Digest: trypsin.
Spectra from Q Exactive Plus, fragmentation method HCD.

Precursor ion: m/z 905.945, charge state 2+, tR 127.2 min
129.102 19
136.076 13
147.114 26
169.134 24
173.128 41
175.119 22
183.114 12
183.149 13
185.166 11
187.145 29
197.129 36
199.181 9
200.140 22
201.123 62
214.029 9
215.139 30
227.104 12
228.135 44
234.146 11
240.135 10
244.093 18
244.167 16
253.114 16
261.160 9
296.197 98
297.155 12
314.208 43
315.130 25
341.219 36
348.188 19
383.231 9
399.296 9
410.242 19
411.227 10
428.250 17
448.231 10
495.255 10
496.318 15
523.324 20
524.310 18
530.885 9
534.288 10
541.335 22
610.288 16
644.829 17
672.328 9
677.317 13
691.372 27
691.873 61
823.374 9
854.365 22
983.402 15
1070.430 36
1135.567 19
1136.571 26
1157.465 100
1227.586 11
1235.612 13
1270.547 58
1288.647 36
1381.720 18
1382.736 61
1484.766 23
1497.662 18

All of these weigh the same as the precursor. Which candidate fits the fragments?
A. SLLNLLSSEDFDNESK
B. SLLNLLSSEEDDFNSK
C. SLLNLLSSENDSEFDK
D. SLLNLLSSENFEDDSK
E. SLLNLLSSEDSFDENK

Answer B: SLLNLLSSEEDDFNSK.

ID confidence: secure
Identified fragments: y1-H2O (129.102); y1 (147.114); a2 (173.128); b2-H2O (183.114); int LN-CO (200.140); b2 (201.123); int LN (228.135); y2 (234.146); b3-H2O (296.197); b3 (314.208); int LLN (341.219); y3 (348.188); b4-H2O (410.242); b4-NH3 (411.227); b4 (428.250); y4 (495.255); b5-H2O (523.324); b5-NH3 (524.310); b5 (541.335); y5 (610.288); y7 (854.365); y8 (983.402); y9 (1070.430); y10 (1157.465); y11 (1270.547); y13 (1497.662)